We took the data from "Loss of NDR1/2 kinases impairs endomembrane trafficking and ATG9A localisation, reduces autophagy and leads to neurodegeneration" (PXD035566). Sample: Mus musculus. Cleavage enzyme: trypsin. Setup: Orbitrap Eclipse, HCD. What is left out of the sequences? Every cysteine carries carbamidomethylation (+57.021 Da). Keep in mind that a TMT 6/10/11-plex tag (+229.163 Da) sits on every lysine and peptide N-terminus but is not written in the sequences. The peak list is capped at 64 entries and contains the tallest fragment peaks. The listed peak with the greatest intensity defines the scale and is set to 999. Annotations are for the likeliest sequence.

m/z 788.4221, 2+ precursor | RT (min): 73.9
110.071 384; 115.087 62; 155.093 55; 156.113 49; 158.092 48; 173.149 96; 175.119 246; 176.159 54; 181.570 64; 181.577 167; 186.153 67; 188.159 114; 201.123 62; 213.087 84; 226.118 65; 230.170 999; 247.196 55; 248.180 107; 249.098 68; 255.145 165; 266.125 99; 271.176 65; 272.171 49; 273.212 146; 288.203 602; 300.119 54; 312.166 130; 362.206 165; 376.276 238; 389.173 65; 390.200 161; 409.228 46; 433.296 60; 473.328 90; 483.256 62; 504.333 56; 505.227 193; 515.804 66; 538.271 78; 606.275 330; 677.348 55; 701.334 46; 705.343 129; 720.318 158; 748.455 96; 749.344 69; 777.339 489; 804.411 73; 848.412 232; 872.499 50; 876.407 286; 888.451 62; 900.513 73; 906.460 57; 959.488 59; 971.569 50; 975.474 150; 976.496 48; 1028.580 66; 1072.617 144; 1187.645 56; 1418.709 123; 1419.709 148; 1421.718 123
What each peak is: 175.119 -> y1 +R | 272.171 -> y2 +P | 390.200 -> b1 +C | 505.227 -> b2 +D | 606.275 -> b3 +T | 705.343 -> b4 +V | 804.411 -> b5 +V | 976.496 -> b7 +TA | 158.092 -> y1-NH3 | 255.145 -> y2-NH3 | 312.166 -> y3-NH3 | 362.206 -> a1 | 677.348 -> a4 | 226.118 -> internal-AGP | 230.170 -> cleaved tag
Peptide call: CDTVVTAISAGPR (0.99)
Calculated monoisotopic mass: 1574.8289 Da; Precursor error: +0.5 ppm; Intensity explained: 33%; Protein match: Probable arginine--tRNA ligase, mitochondrial (Rars2, Q3U186); Residues: 74-86; Protein's organism: Mus musculus